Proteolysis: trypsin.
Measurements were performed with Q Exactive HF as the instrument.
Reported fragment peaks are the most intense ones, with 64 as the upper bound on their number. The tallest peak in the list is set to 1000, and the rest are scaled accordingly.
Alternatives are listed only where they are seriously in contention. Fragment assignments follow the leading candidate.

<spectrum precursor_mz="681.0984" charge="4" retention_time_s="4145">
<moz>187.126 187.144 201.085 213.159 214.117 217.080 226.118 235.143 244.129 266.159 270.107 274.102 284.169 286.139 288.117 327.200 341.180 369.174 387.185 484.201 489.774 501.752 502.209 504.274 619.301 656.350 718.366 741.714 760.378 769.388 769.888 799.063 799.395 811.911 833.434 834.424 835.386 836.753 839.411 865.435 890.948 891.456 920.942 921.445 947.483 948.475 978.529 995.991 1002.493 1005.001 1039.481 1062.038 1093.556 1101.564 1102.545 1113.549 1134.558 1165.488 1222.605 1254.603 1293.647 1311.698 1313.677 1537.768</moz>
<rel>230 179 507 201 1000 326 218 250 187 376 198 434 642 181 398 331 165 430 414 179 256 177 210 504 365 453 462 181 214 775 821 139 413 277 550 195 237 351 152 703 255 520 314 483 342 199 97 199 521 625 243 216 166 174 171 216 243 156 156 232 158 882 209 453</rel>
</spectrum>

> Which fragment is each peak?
{"y_2 +HK": 284.169, "y_8++": 489.774, "y_10 +ED": 1222.605, "y_11 +A": 1293.647, "y_13 +PF": 1537.768, "y_13++": 769.388, "y_14++ +K": 833.434, "y_15++ +D": 890.948, "y_16++ +L": 947.483, "y_17++ +D": 1005.001, "y_19+++ +TI": 741.714, "y_21+++ +GD": 799.063, "y_22+++ +L": 836.753, "b_2 +NV": 214.117, "b_3 +L": 327.200, "y_2-H2O": 266.159, "y_13-H2O++": 760.378, "y_17-H2O++": 995.991, "b_10-NH3": 1039.481, "GDT internal": 274.102, "LGD internal": 286.139, "DKP internal": 341.180, "LGDT internal": 387.185, "y_13++ isotope": 769.888, "y_15++ isotope": 891.456}

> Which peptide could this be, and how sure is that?
NVLGDTIDLDKPFAEDAERQPIHK, 0.99

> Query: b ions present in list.
b2 and b3.

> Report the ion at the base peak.
m/z 214.117 corresponds to b_2, i.e. the first 2 residues (NV), charge 1+.

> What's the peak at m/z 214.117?
m/z 214.117 is b_2: the first 2 residues (NV), charge 1+.

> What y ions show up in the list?
y2, y8, y10, y11, y13, y14, y15, y16, y17, y19, y21 and y22.